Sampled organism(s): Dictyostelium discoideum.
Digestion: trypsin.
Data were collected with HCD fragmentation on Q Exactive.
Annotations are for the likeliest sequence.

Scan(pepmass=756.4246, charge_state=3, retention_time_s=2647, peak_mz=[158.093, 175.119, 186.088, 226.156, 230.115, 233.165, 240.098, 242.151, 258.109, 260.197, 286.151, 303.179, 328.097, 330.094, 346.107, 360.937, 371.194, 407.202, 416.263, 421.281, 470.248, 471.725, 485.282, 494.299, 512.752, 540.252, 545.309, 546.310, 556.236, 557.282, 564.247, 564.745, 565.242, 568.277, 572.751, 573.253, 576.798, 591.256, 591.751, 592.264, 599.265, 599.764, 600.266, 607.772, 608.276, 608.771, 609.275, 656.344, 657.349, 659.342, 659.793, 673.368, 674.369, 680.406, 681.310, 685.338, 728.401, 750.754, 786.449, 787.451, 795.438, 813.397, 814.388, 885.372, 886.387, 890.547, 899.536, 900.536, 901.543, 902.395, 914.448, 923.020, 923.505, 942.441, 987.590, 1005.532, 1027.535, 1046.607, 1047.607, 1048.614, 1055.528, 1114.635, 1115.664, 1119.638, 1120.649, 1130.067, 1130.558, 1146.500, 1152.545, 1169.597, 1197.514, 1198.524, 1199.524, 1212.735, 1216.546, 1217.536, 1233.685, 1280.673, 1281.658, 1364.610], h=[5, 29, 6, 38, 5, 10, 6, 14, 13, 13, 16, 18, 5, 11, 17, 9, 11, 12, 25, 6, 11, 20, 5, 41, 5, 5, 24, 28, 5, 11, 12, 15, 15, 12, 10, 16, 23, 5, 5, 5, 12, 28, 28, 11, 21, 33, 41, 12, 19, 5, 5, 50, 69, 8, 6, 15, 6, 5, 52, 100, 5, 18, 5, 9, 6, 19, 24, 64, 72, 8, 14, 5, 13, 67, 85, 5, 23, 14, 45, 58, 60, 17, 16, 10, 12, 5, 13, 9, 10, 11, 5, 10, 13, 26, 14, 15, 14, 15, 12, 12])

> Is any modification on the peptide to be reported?
No, none.

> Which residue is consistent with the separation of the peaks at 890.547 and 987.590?
Observed difference: 97.043. Matching residue: proline (P). Residue mass: 97.053.

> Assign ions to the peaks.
{"y2": 260.20, "int. QEL": 371.19, "b7++": 407.20, "int. PPIL": 421.28, "b4": 470.25, "b8++": 471.73, "y9++": 494.30, "b5-NH3": 540.25, "b5": 557.28, "b10-NH3++": 568.28, "b10++": 576.80, "a6": 657.35, "y6": 680.41, "b6": 685.34, "p-NH3+++": 750.75, "b7": 813.40, "y8": 890.55, "a8": 914.45, "b8": 942.44, "y9": 987.59, "a9": 1027.54, "b9": 1055.53, "y11": 1212.74, "b11": 1280.67}

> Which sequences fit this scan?
NRQASQQELPKPPILSGYLK [99%]

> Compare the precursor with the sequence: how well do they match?
m/z (calc) = 756.4217; error = +3.8 ppm.

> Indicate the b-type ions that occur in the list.
b4, b5, b6, b7, b8, b9, b10 and b11.